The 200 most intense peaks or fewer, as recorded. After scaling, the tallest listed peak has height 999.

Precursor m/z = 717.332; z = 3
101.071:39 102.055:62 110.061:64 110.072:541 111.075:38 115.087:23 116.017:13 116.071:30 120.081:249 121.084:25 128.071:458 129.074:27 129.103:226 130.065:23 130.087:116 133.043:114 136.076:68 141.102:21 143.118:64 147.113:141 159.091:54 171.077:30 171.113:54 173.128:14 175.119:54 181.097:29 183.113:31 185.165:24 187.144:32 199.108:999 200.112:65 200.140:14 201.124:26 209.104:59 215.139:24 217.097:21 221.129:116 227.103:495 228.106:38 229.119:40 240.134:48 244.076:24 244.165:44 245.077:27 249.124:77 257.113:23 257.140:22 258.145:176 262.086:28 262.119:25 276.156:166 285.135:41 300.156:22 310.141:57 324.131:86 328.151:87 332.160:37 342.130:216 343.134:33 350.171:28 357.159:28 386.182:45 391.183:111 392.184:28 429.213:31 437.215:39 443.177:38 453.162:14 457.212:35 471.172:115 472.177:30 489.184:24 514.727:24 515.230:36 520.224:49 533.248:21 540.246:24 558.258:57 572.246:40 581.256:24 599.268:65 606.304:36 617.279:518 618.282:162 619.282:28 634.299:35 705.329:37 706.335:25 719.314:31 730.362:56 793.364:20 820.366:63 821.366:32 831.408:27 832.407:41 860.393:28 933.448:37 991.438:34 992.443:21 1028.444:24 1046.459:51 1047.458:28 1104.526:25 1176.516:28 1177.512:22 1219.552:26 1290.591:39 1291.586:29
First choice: (+26.02)-AETFTFHADIC(+57.02)TLPEDEK
Match probability: 0.90
Calculated mass: 2148.9674 Da; Matched intensity: 77%; Cleavages seen: 13 of 17; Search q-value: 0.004; Species: Equus caballus; Precursor neutral mass: 2148.974 Da; Order not fixed by the main ion series: A1-E2, F4-H7
Annotation: imm E 102.055, imm H 110.072, imm H isotope 111.075, imm F 120.081, imm F isotope 121.084, y1-H2O 129.103, y1-NH3 130.087, imm C(cam) 133.043, y1 147.113, TL-CO internal 187.144, a2 199.108, a2 isotope 200.112, DI-CO internal 201.124, HA internal 209.104, TL internal 215.139, TF-CO internal 221.129, b2 227.103, b2 isotope 228.106, DI internal 229.119, C(+57.02)T-H2O internal 244.076, ED internal 245.077, TF internal 249.124, FH-CO internal 257.140, y2-H2O 258.145, C(+57.02)T internal 262.086, y2 276.156, FH internal 285.135, a3 300.156, b3-H2O 310.141, HAD internal 324.131, b3 328.151, TFT-H2O internal 332.160, PED internal 342.130, PED internal isotope 343.134, TFT internal 350.171, TFH internal 386.182, y3 391.183, y3 isotope 392.184, HADI internal 437.215, b4-H2O 457.212, PEDE internal 471.172, PEDE internal isotope 472.177, b9-H2O++ 514.727, y4 520.224, FTFH internal 533.248, b5-H2O 558.258, y5-H2O 599.268, y5 617.279, y5 isotope 618.282, y5 2nd isotope 619.282, b6-H2O 705.329, b6-H2O isotope 706.335, y6 730.362, y7 831.408, b7 860.393, y8 991.438, y8 isotope 992.443, b9-H2O 1028.444, b9 1046.459, b9 isotope 1047.458, y9 1104.526, y10 1219.552, y11 1290.591, y11 isotope 1291.586

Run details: Species: Equus caballus. Experimental condition: material: synovial fluid; extract: native (no depletion). Peptides were produced with trypsin as the protease. Measured on Q Exactive.